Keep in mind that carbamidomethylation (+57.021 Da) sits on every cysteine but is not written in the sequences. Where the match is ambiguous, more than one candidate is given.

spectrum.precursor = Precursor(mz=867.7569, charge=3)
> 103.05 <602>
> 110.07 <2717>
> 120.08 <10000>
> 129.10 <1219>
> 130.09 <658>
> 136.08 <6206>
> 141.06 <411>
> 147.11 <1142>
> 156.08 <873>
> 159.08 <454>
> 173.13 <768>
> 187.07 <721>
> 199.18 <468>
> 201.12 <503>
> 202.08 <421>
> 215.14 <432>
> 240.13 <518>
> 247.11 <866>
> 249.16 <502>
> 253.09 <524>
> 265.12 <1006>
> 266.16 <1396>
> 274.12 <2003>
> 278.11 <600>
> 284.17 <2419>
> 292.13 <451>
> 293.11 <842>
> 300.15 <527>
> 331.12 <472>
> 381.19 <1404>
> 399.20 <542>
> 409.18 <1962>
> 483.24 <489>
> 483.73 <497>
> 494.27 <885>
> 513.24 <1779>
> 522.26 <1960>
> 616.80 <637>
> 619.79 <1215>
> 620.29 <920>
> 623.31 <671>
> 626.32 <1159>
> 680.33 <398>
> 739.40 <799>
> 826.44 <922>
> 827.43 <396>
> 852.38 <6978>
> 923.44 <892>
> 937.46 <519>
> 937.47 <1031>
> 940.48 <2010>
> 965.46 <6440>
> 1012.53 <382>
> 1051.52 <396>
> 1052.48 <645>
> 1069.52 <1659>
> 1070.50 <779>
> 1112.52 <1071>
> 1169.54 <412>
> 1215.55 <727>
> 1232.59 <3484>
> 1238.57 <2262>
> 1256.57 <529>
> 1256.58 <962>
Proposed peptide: no confident match
Neutral mass: 2600.249 Da

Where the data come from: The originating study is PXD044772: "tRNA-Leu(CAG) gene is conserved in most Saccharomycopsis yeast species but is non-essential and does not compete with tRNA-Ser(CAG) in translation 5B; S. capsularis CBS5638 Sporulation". Taxon: Saccharomycopsis capsularis. Conditions of this sample: strain: CBS5638; material: cells; treatment: sporulation; time: 24 days; medium: YM agar. The enzyme used for digestion was trypsin. These spectra were measured on Q Exactive. Charge deconvolution was applied to those fragments whose charge was readable.